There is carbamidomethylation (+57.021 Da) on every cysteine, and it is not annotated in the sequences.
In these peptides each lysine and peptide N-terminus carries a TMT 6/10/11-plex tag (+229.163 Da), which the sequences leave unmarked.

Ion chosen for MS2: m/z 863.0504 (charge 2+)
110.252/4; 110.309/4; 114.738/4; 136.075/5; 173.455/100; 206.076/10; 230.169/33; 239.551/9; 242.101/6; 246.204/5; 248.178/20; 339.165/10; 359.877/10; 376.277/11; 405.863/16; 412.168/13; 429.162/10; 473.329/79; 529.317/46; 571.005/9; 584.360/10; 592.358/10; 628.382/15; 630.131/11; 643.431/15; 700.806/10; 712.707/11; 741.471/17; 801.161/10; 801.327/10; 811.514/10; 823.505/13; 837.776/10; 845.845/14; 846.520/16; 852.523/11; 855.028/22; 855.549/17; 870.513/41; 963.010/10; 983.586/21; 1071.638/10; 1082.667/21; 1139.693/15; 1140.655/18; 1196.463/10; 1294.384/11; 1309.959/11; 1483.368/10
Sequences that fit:
1. LADVLELVGIPK (prob. 99%)
Modified residues: only the fixed ones
Chemical formula: C75[13C]8H143N15[15N]2O21
Calculated monoisotopic mass: 1724.0854 Da
Precursor mass error: +0.5 ppm
Share of listed intensity explained: 39%
Bond coverage: 9 of 11
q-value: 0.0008
Measured neutral mass: 1724.086 Da
Residues the ladder does not order: L1-D3
Matched peaks:
ion	m/z
y1	376.277
y2	473.329
y4	643.431
b3	529.317
b4	628.382
b5	741.471
b6	870.513
b7	983.586
b8	1082.667
b9	1139.693
tag ion	230.169

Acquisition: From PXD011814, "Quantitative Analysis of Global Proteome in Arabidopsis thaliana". organism=Arabidopsis thaliana. enzyme=trypsin. Peptides were fragmented with HCD and the spectra were recorded on Q Exactive.